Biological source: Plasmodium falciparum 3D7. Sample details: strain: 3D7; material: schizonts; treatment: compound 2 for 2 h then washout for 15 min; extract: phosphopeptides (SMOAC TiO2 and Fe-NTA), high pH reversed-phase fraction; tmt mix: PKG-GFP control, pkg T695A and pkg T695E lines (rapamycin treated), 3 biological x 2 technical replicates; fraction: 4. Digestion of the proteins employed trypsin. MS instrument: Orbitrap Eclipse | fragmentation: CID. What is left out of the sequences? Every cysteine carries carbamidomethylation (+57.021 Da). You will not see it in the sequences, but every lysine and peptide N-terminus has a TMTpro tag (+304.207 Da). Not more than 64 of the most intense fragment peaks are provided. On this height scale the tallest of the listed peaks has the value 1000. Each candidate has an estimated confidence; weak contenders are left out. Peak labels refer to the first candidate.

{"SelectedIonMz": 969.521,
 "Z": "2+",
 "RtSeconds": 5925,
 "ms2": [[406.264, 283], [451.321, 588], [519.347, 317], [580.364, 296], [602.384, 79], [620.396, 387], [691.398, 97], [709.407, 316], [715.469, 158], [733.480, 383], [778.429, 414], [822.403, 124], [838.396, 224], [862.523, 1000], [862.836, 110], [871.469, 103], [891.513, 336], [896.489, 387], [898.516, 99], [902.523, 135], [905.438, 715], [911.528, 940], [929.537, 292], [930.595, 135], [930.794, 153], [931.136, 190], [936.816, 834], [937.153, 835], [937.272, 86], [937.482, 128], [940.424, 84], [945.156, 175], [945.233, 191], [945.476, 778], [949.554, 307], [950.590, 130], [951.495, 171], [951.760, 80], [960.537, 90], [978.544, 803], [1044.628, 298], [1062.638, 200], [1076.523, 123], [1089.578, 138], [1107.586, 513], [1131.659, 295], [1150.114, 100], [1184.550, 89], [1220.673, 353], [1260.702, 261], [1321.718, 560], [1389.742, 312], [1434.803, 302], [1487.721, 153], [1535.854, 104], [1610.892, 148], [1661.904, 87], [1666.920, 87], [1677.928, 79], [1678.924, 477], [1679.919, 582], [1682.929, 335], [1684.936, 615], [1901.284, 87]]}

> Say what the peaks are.
ion	m/z
b5	862.523
y6-H3PO4	978.544
y1	451.321
y9-H3PO4	1321.718
y7-H3PO4	1107.586
y4-H3PO4	778.429
b3	620.396
b4	733.480
y8-H3PO4	1220.673
y5-H3PO4	891.513
b2	519.347
y3	709.407
b10-H3PO4	1389.742
b6	949.554
y10-H3PO4	1434.803
b7-H2O	1044.628
y2	580.364
b8-H3PO4	1131.659
b1	406.264
b9-H3PO4	1260.702
b7	1062.638
b4-H2O	715.469
b10	1487.721
y6	1076.523
y3-H2O	691.398
b3-H2O	602.384

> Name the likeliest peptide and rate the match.
- TITLESLS[+79.9663]EEK (0.99)

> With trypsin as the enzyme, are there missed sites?
No site was missed.

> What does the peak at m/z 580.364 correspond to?
At m/z 580.364 the ion is y2, which denotes the last 2 residues (EK), charge 1+.